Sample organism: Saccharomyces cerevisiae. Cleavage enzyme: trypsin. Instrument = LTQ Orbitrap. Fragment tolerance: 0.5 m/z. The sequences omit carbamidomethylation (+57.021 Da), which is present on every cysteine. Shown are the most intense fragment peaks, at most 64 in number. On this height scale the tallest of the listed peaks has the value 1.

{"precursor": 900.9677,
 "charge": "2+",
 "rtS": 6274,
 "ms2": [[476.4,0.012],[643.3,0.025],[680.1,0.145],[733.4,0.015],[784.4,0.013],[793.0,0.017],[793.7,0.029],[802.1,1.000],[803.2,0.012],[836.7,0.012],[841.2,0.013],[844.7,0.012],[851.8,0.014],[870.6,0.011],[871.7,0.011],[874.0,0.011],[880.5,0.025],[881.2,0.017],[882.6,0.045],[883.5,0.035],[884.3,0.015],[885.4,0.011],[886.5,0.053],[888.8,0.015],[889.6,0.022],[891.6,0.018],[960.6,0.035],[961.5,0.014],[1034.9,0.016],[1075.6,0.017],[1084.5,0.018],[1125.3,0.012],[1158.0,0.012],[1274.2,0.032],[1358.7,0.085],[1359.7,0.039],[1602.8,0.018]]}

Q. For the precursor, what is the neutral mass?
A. Neutral mass = 2 × (m/z − 1.00728) = 1799.921 Da.

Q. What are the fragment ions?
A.
ion	m/z
y14²⁺	802.1
y12²⁺	680.1
y12	1358.7
y12 13C	1359.7
y9	960.6
y7	733.4
y9 13C	961.5

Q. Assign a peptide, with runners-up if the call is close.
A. VVPFPWDNLGSLSQNK, probability 0.99

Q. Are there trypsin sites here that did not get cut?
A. Missed cleavages: none.

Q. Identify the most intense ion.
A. The ion at m/z 802.1 is y14²⁺, corresponding to the last 14 residues (PFPWDNLGSLSQNK), charge 2+.

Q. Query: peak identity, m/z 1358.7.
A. The peak at m/z 1358.7 comes from y12, that is, the last 12 residues (PWDNLGSLSQNK), charge 1+.

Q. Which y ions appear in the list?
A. y7, y9, y12 and y14.